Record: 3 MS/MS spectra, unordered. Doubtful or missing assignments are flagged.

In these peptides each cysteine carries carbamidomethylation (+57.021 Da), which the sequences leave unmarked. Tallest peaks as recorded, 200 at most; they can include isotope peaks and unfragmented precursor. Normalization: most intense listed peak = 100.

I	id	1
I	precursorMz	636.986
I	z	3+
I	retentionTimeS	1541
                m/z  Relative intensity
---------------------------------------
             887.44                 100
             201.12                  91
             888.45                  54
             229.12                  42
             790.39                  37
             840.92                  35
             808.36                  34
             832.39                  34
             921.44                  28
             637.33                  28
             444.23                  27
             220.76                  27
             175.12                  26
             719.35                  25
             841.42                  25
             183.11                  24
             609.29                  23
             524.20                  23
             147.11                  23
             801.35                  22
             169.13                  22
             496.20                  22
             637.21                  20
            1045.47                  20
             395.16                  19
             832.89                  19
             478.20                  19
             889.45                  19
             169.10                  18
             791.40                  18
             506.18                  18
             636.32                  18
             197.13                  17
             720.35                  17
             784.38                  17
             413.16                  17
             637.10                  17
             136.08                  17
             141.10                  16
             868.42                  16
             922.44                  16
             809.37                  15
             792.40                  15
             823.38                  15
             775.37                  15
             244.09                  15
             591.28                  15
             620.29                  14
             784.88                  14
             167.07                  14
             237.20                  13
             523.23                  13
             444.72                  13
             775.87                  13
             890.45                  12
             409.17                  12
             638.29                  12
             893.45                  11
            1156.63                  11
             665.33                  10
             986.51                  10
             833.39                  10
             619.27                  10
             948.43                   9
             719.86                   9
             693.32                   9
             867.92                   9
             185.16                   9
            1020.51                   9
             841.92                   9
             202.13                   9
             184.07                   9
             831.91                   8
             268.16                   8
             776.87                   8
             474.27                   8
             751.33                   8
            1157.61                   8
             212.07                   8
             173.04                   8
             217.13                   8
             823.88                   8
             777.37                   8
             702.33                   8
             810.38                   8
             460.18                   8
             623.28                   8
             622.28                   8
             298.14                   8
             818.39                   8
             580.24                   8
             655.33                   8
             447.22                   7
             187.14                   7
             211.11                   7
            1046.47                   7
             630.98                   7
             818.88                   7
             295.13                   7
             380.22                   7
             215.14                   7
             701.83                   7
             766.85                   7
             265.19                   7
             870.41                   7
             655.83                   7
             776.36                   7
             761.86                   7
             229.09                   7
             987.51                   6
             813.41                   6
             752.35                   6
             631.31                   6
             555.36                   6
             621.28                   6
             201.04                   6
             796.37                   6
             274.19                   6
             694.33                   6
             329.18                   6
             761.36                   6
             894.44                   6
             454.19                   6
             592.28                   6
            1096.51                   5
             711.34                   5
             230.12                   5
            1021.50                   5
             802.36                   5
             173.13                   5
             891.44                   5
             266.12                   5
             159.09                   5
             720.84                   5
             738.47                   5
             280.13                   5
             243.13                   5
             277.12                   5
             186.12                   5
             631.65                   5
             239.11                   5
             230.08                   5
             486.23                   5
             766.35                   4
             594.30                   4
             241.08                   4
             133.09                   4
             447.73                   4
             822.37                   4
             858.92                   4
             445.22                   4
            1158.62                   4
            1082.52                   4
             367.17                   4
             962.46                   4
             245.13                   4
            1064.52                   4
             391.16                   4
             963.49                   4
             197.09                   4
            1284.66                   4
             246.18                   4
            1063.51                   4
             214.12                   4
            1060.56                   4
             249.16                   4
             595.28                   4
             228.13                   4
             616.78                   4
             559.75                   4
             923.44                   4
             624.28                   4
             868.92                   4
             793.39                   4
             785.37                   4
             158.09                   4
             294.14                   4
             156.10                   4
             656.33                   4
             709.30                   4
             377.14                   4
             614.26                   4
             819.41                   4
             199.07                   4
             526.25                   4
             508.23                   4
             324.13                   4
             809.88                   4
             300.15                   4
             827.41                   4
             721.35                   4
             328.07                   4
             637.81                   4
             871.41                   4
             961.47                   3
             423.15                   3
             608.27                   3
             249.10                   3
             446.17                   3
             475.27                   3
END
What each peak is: none
Ranking: unassigned

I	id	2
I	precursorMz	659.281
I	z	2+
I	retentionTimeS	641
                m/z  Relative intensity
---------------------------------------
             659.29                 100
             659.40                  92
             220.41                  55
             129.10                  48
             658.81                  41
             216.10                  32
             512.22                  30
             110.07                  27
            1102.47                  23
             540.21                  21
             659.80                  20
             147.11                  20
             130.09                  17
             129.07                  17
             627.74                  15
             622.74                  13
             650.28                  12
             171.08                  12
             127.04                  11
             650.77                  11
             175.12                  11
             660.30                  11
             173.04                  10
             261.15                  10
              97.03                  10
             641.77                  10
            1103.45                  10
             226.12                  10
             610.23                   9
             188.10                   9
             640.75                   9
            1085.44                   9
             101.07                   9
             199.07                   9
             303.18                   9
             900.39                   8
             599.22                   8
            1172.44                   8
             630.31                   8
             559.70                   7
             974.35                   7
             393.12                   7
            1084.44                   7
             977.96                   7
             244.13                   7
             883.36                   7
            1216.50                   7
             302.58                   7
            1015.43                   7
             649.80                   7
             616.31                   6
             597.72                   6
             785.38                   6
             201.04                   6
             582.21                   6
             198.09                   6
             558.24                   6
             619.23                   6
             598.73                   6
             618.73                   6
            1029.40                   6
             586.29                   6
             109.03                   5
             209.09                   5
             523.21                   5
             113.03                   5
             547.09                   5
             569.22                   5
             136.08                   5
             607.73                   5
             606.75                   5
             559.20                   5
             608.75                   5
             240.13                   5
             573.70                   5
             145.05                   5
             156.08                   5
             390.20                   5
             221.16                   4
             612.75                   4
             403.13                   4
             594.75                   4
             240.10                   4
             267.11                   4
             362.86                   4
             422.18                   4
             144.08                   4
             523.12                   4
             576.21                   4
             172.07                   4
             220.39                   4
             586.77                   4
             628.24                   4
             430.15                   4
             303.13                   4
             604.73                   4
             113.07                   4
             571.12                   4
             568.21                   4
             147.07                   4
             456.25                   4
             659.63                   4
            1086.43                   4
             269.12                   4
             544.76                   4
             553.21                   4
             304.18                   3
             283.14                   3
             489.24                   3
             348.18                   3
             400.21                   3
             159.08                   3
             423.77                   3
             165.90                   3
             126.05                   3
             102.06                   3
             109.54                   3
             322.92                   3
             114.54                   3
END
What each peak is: none
Ranking: no confident match

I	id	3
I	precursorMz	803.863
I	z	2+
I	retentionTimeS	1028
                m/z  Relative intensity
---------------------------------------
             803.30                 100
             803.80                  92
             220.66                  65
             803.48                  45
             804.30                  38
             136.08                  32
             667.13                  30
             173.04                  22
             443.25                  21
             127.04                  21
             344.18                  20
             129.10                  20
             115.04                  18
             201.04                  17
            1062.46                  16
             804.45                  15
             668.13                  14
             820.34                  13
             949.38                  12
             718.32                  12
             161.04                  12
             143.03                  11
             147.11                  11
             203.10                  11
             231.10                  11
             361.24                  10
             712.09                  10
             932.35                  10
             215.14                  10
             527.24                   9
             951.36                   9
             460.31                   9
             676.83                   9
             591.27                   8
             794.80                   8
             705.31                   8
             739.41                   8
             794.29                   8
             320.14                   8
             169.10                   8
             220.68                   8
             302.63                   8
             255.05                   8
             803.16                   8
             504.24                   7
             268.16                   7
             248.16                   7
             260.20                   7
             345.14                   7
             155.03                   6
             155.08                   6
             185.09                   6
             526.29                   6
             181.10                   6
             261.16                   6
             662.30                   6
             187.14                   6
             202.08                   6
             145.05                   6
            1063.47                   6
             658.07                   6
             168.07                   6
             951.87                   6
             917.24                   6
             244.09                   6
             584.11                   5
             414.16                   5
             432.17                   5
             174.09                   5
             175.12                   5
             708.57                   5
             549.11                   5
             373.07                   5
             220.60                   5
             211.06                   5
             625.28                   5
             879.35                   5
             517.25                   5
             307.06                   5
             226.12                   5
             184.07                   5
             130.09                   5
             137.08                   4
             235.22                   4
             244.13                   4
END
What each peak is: 129.10 = y1-H2O | 130.09 = y1-NH3 | 147.11 = y1 | 203.10 = a2 | 231.10 = b2 | 244.13 = y2-NH3 | 261.16 = y2 | 345.14 = b3 | 414.16 = b4-H2O | 432.17 = b4 | 443.25 = internal SLLE | 504.24 = y4 | 527.24 = b5-H2O | 591.27 = y5 | 705.31 = y6 | 820.34 = y7 | 932.35 = y8-NH3 | 949.38 = y8 | 1062.46 = y9 | 1063.47 = y9 M+1
Ranking:
  TENSLLEN[+0.9840]NSNENK	0.85
  TENSLLENN[+0.9840]SNENK	0.15
The peaks do not settle the modification site.
Formula: C63H103N19O30

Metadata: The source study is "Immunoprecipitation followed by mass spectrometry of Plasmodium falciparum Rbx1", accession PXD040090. The sample under study is from Plasmodium falciparum 3D7. Interaction partners of the Plasmodium falciparum RING-box protein Rbx1 were identified by Myc-Trap immunoprecipitation from parasites episomally expressing myc-tagged PfRbx1. Wild type D10 parasites processed the same way served as the control, with three experiments each. Conditions of this sample: treatment: Myc-Trap immunoprecipitation; extract: anti-Myc immunoprecipitate eluate. Digestion enzyme: trypsin. Spectra were acquired by HCD fragmentation; the instrument was Q Exactive HF.